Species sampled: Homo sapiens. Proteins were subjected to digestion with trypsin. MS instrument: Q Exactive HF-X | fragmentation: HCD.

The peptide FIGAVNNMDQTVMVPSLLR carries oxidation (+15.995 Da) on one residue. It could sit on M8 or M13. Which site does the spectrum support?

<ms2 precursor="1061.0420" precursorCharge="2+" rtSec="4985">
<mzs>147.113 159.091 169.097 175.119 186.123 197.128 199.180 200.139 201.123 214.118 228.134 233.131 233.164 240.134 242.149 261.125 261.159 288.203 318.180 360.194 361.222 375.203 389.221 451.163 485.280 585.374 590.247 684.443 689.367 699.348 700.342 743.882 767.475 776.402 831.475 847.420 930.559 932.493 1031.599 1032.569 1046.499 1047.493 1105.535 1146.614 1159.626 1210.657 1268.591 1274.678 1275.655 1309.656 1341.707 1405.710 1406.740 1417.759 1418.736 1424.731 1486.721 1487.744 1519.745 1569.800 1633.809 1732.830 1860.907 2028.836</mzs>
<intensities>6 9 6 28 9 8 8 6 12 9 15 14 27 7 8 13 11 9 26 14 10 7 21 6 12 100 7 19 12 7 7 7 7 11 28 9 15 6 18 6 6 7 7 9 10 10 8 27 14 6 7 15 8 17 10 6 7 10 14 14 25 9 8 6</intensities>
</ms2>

Modified at M13: FIGAVNNMDQTVM[Oxidation]VPSLLR. The ions y(7) at 831.475, y(9) at 1031.599 and y(11) at 1274.678 fit M13 and not M8.

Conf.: 99%
Explained peaks: y(5) = 585.374, y(7) = 831.475, y(1) = 175.119, y(11) = 1274.678, a(2) = 233.164, b(3) = 318.180, y(14) = 1633.809, b(4) = 389.221, y(6) = 684.443, y(9) = 1031.599, internal GAV = 228.134, y(8) = 930.559, y(12) = 1405.710, y(14)-64 = 1569.800, y(13) = 1519.745, internal TV = 201.123, b(2) = 261.159, a(4) = 361.222, internal VN-28 = 186.123, y(2) = 288.203, b(8) = 847.420, internal VN = 214.118, y(17) = 1860.907, internal VP = 197.128, internal IGA = 242.149, y(7)-64 = 767.475, b(7)-17 = 699.348